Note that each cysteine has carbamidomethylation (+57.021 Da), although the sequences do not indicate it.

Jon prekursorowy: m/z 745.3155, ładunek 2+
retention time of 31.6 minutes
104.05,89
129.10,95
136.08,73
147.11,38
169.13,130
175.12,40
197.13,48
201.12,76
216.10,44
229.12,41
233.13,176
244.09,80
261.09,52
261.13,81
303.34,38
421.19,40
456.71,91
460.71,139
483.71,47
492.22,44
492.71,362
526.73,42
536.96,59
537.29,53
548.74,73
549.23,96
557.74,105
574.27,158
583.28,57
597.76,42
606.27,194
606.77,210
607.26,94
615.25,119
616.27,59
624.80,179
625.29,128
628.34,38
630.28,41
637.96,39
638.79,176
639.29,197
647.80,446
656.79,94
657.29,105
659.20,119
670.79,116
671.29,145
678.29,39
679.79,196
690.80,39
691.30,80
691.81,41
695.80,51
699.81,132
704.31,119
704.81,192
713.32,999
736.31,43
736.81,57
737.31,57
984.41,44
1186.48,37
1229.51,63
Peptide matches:
1) M[Oxidation]LDQTLLDLNEM with a calcium ion in place of two protons (+37.947 Da); the site is not settled | 40%
Neutral mass: 1488.616 Da
What each peak is:
104.05: imm. M
197.13: b_2-64
233.13: a_2
261.09: y_2-18
261.13: b_2
659.20: y_5
713.32: precursor-64^2
736.31: precursor-18^2
736.81: precursor-17^2
737.31: precursor-17^2 iso1
984.41: b_8
1229.51: y_10

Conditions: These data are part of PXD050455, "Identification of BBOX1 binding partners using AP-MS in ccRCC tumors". The sample originates from Homo sapiens. The study tests whether BBOX1, a carnitine-synthesis hydroxylase that is underexpressed in clear cell renal cell carcinoma, acts as a tumor suppressor. HA-tag immunoprecipitation followed by mass spectrometry was run on xenograft tumors grown from ccRCC cells with or without BBOX1 expression, to find BBOX1 binding partners. Protein cleavage by trypsin. Acquisition: HCD on Q Exactive HF.